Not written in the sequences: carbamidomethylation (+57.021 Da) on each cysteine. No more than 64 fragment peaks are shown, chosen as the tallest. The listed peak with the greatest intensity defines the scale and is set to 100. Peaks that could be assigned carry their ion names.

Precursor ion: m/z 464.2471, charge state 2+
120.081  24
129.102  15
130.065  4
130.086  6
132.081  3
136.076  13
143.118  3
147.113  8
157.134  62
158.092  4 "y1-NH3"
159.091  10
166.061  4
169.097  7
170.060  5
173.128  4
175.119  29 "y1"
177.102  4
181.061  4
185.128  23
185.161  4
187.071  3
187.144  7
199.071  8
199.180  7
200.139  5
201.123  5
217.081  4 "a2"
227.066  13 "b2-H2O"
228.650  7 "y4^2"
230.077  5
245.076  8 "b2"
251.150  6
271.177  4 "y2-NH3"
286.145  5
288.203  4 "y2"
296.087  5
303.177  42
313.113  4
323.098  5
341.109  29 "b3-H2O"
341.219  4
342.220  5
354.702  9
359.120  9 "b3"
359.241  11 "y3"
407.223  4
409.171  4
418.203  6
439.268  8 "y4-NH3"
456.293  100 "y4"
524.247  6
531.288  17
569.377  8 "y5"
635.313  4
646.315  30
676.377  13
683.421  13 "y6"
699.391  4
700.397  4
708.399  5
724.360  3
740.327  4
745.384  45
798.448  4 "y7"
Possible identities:
* EDNIPAIR	99%
Calculated monoisotopic mass: 926.4821 Da | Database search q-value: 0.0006 | Neutral mass: 926.480 Da | Residues whose order the peaks leave open: none

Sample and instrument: Recorded for this sample: organism: Metallosphaera javensis; material: whole cells; treatment: none (host monoculture). The proteins underwent trypsin digestion. Recorded with HCD fragmentation (instrument: Orbitrap Exploris 480).